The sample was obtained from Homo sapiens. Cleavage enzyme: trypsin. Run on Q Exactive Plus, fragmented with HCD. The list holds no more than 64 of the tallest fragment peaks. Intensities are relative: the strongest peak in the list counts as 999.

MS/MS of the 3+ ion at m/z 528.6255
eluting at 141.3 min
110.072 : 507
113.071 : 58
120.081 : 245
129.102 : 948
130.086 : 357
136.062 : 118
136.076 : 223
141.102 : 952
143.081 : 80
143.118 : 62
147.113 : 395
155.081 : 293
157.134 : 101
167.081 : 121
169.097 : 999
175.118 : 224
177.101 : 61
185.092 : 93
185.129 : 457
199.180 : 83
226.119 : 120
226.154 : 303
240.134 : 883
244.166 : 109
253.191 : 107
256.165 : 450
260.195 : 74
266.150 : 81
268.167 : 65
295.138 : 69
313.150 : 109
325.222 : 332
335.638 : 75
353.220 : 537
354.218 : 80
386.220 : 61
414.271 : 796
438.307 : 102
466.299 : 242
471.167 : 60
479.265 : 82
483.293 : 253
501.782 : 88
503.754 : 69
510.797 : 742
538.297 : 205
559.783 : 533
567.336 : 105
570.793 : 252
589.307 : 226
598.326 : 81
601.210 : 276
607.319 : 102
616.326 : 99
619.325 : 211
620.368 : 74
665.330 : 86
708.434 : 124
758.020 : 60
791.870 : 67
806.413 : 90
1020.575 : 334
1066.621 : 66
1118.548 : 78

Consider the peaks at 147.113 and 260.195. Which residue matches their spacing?
Observed difference: 113.082. Matching residue: leucine or isoleucine (L/I). Residue mass: 113.084.

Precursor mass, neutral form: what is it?
The m/z less the proton mass (1.00728), all multiplied by 3, is 1582.855 Da.

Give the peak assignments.
147.113: y1 +K
260.195: y2 +L
414.271: y4 +PG
806.413: y7 +PKS[Phospho]
1118.548: y11
559.783: y11++
616.326: y12++ +L
169.097: b2 +PA
240.134: b3 +A
353.220: b4 +L
466.299: b5 +L
620.368: b7 +PG
129.102: y1-H2O
130.086: y1-NH3
483.293: y5-H3PO4
708.434: y7-H3PO4
1020.575: y11-H3PO4
510.797: y11-H3PO4++
567.336: y12-H3PO4++
607.319: y12-H2O++
141.102: a2
325.222: a4
438.307: a5
143.081: AA internal
155.081: PG internal
157.134: AL-CO internal
167.081: SP-H2O internal
185.092: SP internal
185.129: AL internal
226.119: PGA internal
226.154: PK internal
256.165: AAL internal
268.167: LPG internal
313.150: PGAS internal
538.297: PGASPK internal

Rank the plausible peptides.
1. PAALLPGASPKS[Phospho]PGLK	high

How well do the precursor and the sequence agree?
+4.0 ppm, based on a calculated m/z of 528.6234.